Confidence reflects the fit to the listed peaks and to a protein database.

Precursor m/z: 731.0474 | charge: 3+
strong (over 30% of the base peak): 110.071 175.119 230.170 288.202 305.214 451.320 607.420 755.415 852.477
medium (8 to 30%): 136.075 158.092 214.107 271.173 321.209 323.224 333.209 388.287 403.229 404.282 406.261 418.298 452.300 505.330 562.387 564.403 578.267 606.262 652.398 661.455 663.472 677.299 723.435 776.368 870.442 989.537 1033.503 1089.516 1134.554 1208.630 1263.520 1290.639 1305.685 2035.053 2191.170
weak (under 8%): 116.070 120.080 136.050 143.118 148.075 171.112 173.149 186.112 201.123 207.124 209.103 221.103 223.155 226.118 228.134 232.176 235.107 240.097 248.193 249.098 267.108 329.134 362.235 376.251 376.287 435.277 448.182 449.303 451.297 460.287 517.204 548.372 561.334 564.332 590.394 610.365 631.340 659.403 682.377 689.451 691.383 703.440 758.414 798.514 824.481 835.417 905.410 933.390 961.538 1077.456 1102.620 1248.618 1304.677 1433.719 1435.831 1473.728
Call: (tmtpro)-TVFAEHISDEC(triox)K(tmtpro)R
Confidence in the match: strong
Formula: C81[13C]14H153N21[15N]4O31S
Theoretical neutral mass: 2190.1236 Da
Error: -1.5 ppm
Explained intensity: 38%
Bond coverage: 11 of 12
From protein: Large ribosomal subunit protein uL3 (Rpl3, P27659)
Labelled peaks: 175.12 = y_1 | 110.07 = H immonium | 607.42 = y_2 | 852.48 = b_5 | 305.21 = tag ion | 989.54 = b_6 | 652.40 = b_3 | 723.44 = b_4 | 505.33 = b_2 | 406.26 = b_1 | 1089.52 = y_6 | 158.09 = y_1-NH3 | 120.08 = F immonium | 758.41 = y_3 | 824.48 = a_5 | 590.39 = y_2-NH3 | 1102.62 = b_7 | 1304.68 = b_9 | 961.54 = a_6 | 1433.72 = b_10

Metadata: The sample is from Mus musculus. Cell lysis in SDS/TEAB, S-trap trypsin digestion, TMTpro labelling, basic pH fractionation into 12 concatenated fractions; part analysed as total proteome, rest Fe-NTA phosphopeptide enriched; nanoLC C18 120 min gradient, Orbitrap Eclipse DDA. The sample: material: chondrocytes; extract: total protein (unenriched); fraction: 01. Digested with trypsin.